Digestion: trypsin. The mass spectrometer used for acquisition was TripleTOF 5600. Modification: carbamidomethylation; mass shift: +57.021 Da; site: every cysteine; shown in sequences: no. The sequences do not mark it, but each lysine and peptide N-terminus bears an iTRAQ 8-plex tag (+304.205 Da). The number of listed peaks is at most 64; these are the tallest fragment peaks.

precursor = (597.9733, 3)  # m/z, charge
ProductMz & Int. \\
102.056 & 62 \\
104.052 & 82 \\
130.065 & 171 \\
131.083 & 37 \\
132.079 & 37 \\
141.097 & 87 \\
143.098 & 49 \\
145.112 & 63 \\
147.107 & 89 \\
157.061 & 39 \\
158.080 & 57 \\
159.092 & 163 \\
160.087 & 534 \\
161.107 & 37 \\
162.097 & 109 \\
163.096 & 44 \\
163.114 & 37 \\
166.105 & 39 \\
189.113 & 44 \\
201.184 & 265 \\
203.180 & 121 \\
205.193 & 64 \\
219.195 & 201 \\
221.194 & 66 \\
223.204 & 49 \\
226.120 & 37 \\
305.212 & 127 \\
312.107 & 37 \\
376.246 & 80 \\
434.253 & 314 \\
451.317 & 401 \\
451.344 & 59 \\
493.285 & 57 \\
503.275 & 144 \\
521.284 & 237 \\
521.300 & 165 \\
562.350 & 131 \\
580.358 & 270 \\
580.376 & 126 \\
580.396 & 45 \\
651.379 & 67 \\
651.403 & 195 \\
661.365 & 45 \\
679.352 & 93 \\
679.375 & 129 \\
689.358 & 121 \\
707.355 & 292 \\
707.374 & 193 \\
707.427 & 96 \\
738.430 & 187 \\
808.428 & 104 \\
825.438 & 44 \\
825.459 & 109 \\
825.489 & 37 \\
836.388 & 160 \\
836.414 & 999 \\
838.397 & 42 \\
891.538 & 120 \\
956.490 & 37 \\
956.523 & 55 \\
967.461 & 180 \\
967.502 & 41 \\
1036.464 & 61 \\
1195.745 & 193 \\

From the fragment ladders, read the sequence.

At charge 3+, a precursor m/z of 597.9733 gives a neutral mass of 1790.898 Da.

y-ion series, C-terminus onward, starting at 19.018 (water plus a proton):
y1 451.317: +432.299 = K(+304.21)
y2 580.358: +129.041 = E
y3 651.403: +71.045 = A
y4 738.430: +87.027 = S
y5 825.459: +87.029 = S
y6 956.490: +131.031 = M
Final y -> MH+: 835.42 = unidentified residues

b ions, from the N-terminus, starting at a proton (1.007):
b1 434.253: +433.246 = E with the terminal +304.21
b2 521.284: +87.031 = S
b3 707.374: +186.090 = W
b4 836.414: +129.040 = E
b5 967.461: +131.047 = M

ESWEMSSAEK matches; calculated mass 1790.897 Da.

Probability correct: 99%
Peak assignments: imm(E) (102.056), imm(M) (104.052), imm(W) (159.092), tag ion (305.212), b(1) (434.253), y(1) (451.317), a(2) (493.285), b(2)-H2O (503.275), b(2) (521.284), y(2)-H2O (562.350), y(2) (580.358), y(3) (651.403), a(3) (679.375), b(3)-H2O (689.358), b(3) (707.374), y(4) (738.430), y(5)-NH3 (808.428), y(5) (825.459), b(4) (836.414), y(6) (956.490), b(5) (967.461), b(6)-H2O (1036.464)